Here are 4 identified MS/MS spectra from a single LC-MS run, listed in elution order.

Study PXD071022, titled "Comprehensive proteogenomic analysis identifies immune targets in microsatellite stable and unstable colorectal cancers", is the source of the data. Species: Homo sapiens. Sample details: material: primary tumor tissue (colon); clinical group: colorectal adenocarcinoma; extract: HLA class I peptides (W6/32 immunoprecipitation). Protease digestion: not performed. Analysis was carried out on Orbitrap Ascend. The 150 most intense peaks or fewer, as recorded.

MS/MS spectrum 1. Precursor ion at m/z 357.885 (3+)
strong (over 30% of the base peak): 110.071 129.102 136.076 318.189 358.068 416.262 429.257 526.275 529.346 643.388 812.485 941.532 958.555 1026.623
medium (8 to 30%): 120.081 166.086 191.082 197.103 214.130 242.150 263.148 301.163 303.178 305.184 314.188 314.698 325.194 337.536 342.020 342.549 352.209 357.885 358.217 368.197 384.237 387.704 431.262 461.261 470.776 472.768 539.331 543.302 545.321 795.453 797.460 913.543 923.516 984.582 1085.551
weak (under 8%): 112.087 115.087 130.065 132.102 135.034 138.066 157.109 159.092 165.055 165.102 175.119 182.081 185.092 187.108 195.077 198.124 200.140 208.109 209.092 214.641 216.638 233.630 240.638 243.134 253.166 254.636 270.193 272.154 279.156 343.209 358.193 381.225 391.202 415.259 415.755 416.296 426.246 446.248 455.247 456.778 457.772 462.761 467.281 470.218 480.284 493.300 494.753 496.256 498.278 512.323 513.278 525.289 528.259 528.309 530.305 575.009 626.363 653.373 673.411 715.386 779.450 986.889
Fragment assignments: 526.275: b5-17, 416.262: y3, 529.346: y4, 429.257: b4, 812.485: b7, 643.388: y5, 214.130: b2, 197.103: b2-17, 795.453: b7-17, 543.302: b5, 923.516: b8-17, 357.885: prec^3+, 352.209: prec-17^3+, 263.148: b5-18^2+, 470.776: b8^2+, 384.237: int. NIR, 301.163: b3, 242.150: y2-18, 132.102: y1, 272.154: b5^2+, 626.363: y5-17, 243.134: y2-17, 112.087: imm R-17, 512.323: y4-17, 525.289: b5-18
Best match: GRSKNIRQL
Certainty: 0.99
Also possible: none close
Modifications: none | Elemental formula: C44H82N18O13 | Calculated mass: 1070.6309 Da | Matched intensity: 37% | From protein: Neurexin-3 (NRXN3, Q9Y4C0) | Location: 618-626

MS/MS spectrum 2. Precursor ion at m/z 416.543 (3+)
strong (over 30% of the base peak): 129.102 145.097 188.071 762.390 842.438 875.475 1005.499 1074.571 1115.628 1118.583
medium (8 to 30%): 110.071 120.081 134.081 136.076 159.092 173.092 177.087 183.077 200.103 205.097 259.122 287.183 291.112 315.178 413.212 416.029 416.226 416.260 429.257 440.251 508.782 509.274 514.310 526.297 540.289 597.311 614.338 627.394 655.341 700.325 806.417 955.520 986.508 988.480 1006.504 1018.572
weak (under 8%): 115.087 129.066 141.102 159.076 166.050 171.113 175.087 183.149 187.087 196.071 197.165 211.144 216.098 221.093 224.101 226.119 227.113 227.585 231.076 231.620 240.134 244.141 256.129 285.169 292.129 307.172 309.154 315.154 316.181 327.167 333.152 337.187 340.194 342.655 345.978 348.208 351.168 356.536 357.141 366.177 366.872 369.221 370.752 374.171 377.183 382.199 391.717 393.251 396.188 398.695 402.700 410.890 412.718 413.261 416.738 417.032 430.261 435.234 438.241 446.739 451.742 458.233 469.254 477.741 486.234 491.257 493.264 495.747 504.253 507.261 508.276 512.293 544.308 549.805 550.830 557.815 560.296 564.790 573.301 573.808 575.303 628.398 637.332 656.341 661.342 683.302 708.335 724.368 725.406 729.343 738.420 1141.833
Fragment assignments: 159.092: imm W, 540.289: b5, 315.178: b3, 205.097: y1, 597.311: b6, 287.183: a3, 512.293: a5, 391.717: b8^2+, 725.406: b7, 244.141: b2, 708.335: y7, 187.087: y1-18, 292.129: y2, 435.234: b9^2+, 227.113: b2-17, 316.181: b3 M+1
Best match: RSAPQGKGSSSW
Certainty: 0.90
Also possible: none close
Modifications: none | Elemental formula: C52H82N18O18 | Calculated mass: 1246.6054 Da | Matched intensity: 12% | From protein: ETS-related transcription factor Elf-4 (ELF4, Q99607) | Location: 337-348

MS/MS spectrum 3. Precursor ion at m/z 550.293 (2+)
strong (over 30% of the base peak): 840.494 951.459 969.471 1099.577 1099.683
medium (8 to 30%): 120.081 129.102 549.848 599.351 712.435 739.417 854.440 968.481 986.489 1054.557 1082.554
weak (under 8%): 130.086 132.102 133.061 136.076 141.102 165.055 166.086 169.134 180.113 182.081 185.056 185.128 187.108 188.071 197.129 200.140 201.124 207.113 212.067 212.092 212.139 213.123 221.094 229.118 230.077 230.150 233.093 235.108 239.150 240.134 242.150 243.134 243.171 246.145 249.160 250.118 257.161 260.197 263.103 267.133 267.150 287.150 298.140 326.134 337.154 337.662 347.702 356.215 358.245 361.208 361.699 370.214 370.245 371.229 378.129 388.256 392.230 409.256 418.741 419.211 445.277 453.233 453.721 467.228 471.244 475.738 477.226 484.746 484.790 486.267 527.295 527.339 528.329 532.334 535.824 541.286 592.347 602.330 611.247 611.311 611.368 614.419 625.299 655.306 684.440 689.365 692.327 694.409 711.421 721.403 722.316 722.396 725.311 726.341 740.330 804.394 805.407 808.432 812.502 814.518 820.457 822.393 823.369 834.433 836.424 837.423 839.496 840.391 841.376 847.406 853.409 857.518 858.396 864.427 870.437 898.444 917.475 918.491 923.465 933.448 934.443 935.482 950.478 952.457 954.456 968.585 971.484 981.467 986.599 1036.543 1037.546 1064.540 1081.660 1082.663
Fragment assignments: 1099.577: prec, 951.459: b8-17, 854.440: b7, 120.081: imm F, 739.417: b6, 968.481: b8, 870.437: y7, 971.484: y8, 246.145: y2, 592.347: b5, 541.286: prec-18^2+, 836.424: b7-18, 484.746: b8^2+, 229.118: y2-17, 230.150: b2, 132.102: y1, 370.214: b6^2+, 954.456: y8-17, 358.245: b3, 419.211: b7-17^2+, 853.409: y7-17, 711.421: a6, 950.478: b8-18, 721.403: b6-18, 213.123: b2-17, 212.139: b2-18, 475.738: b8-18^2+, 952.457: b8-17 M+1, 725.311: y6-17, 837.423: b7-18 M+1, 445.277: b4, 361.208: b6-18^2+, 655.306: y5, 361.699: b6-17^2+
Best match: KTKSFFDNI
Certainty: 0.99
Also possible: none close
Modifications: none | Elemental formula: C51H78N12O15 | Calculated mass: 1098.5710 Da | Matched intensity: 32% | From protein: Protein LSM14 homolog A (LSM14A, Q8ND56) | Location: 365-373

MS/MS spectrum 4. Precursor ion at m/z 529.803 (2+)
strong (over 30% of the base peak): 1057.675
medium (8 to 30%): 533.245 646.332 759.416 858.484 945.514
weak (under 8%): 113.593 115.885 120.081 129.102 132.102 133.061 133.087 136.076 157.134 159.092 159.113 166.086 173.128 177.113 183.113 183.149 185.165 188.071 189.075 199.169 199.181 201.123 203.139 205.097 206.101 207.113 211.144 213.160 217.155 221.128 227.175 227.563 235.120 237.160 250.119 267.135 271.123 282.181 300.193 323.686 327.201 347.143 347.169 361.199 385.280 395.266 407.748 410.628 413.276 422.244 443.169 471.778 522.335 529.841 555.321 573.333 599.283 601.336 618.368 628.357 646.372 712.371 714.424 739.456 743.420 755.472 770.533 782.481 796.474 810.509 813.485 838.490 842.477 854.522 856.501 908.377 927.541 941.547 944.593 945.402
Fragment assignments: 759.416: y6, 646.332: y5, 945.514: y8, 533.245: y4, 858.484: y7, 282.181: b3-18, 413.276: b4, 205.097: y1, 201.123: b2, 361.199: y2, 173.128: a2, 300.193: b3, 385.280: a4, 395.266: b4-18, 159.092: imm W, 183.113: b2-18, 206.101: y1 M+1
Best match: ISVILGDRW
Certainty: 0.99
Also possible: none close
Modifications: none | Elemental formula: C49H79N13O13 | Calculated mass: 1057.5920 Da | Matched intensity: 29% | From protein: HMG box-containing protein 1 (HBP1, O60381) | Location: 464-472